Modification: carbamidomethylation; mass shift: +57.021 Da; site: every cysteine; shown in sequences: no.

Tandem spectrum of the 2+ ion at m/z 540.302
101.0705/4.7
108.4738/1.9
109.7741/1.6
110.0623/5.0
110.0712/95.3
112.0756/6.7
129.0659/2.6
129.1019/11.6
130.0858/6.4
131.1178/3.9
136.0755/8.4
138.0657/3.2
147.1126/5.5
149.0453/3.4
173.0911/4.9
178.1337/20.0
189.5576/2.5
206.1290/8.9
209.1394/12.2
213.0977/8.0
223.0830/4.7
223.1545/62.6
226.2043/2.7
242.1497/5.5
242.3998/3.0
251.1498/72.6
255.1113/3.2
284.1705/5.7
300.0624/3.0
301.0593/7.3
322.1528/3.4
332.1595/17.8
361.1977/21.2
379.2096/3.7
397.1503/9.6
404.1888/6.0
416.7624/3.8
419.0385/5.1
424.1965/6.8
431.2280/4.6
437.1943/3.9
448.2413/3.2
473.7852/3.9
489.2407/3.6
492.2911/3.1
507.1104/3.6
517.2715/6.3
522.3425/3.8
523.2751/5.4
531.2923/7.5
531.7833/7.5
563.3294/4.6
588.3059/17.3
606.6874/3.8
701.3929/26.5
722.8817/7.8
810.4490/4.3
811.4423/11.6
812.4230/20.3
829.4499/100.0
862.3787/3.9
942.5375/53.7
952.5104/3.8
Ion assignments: 101.07 = imm. Q | 110.07 = imm. H | 223.15 = a2 | 242.15 = int LQ | 251.15 = b2 | 361.20 = b3-H2O | 379.21 = b3 | 404.19 = y3 | 416.76 = b7^2 | 473.79 = b8^2 | 492.29 = b4 | 517.27 = y4 | 531.29 = prec-H2O^2 | 531.78 = prec-NH3^2 | 563.33 = b5 | 588.31 = y5 | 701.39 = y6 | 811.44 = y7-H2O | 812.42 = y7-NH3 | 829.45 = y7 | 942.54 = y8
Sequence: HLQLAIRND
Estimated confidence: 0.99
Also possible: n/a
Calculated monoisotopic mass: 1078.5883 Da; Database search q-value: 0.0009; Precursor neutral mass: 1078.589 Da; Specificity: one end was not made by the enzyme

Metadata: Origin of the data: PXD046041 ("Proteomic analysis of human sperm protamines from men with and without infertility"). Organism: Homo sapiens. Sample conditions: material: sperm; extract: acid-extracted protamines, gel bands of protamine 1 and 2. Digestion: trypsin. Spectra were acquired on Orbitrap Fusion Lumos.